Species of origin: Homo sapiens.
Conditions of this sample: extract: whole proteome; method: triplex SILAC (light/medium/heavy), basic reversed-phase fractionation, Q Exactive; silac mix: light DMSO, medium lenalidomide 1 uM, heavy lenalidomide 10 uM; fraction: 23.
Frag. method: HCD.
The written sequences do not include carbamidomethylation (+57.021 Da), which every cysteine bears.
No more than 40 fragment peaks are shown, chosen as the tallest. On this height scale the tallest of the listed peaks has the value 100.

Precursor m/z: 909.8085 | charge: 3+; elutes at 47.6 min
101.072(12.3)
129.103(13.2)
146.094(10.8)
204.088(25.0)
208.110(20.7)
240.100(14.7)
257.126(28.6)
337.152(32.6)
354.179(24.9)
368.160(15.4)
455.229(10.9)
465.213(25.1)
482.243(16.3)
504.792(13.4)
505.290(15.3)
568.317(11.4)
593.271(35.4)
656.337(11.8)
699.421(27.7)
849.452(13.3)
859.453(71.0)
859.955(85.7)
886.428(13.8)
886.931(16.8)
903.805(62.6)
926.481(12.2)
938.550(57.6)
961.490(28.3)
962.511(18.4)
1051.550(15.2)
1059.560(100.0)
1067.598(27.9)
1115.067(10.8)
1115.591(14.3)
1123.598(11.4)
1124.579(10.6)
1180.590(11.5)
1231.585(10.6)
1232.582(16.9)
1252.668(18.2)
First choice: QPQQQPVAQSYGGYKEPAAPVSIQR
Confidence in the match: 90%
Runners-up: -
Mods: none | Chemical formula: C120H187N35O38 | Theoretical neutral mass: 2726.3776 Da | Cleavages seen: 7 of 24 | Protein: LIM and SH3 domain protein 1 (LASP1, Q14847) | Observed mass: 2726.404 Da | Residues the ladder does not order: Q1-Q3, P6-V7, A8-K15, P17-A19, P20-R25
Annotated peaks: {"y(6)+": 699.421, "y(9)+ +PAA": 938.550, "y(10)+ +E": 1067.598, "y(18)++": 961.490, "y(20)++ +PV": 1059.560, "y(21)++ +Q": 1123.598, "b(3)+ +QPQ": 354.179, "b(4)+ +Q": 482.243, "y(21)-NH3++": 1115.067, "b(2)-H2O+": 208.110, "b(3)-NH3+": 337.152, "b(4)-NH3+": 465.213, "b(5)-NH3+": 593.271, "b(8)-H2O+": 859.453, "b(16)-H2O++": 886.428, "b(16)-NH3++": 886.931, "a(1)+": 101.072, "precursor-H2O+++": 903.805, "int. QQ": 257.126}